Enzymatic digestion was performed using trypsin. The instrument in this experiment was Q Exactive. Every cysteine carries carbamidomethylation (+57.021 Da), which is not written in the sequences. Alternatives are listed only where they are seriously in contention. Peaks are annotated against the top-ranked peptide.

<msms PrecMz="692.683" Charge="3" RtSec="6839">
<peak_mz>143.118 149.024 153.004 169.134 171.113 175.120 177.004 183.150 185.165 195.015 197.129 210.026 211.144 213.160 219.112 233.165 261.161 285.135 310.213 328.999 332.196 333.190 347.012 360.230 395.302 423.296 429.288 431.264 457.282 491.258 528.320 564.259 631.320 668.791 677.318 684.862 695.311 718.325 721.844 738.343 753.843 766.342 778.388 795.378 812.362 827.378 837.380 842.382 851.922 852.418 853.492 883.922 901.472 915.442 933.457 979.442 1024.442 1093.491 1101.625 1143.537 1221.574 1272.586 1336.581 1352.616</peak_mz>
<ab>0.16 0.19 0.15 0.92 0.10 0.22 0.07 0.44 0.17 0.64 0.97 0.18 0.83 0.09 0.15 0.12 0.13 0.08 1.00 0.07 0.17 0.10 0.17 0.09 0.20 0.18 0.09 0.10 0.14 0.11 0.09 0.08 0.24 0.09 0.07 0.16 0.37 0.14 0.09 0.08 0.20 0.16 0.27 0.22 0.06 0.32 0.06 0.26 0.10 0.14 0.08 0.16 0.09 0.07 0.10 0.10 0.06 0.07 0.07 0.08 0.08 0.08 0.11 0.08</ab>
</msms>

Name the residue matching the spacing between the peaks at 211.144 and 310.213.
The gap equals 99.069 and corresponds to valine (V), which has a residue mass of 99.068.

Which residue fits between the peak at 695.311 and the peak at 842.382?
A difference of 147.071 is observed; it matches phenylalanine (F), residue mass 147.068.

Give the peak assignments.
175.120 y1 +R, 333.190 y3 +SA, 491.258 y5 +GT, 695.311 y7 +GM[+15.9949], 842.382 y8 +F, 979.442 y9 +H, 1093.491 y10 +N, 1336.581 y12 +EN, 668.791 y12(2+), 718.325 y13(2+) +V, 753.843 y14(2+) +A, 827.378 y15(2+) +F, 883.922 y16(2+) +I, 933.457 y17(2+) +V, 211.144 b2 +LP, 310.213 b3 +V, 423.296 b4 +I, 631.320 y7-CH4SO, 778.388 y8-CH4SO, 915.442 y9-CH4SO, 1143.537 y11-CH4SO, 721.844 y14-CH4SO(2+), 795.378 y15-CH4SO(2+), 851.922 y16-CH4SO(2+), 183.150 a2, 395.302 a4, 332.196 int(IFA), 360.230 int(VIF), 431.264 int(VIFA), 457.282 int(PVIF), 528.320 int(PVIFA), 852.418 y16-CH4SO(2+) isotope

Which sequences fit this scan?
LPVIFAVENNHFGM[+15.9949]GTSAR [secure, 99%]

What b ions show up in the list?
b2, b3 and b4.

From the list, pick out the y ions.
y1, y3, y5, y7, y8, y9, y10, y12, y13, y14, y15, y16 and y17.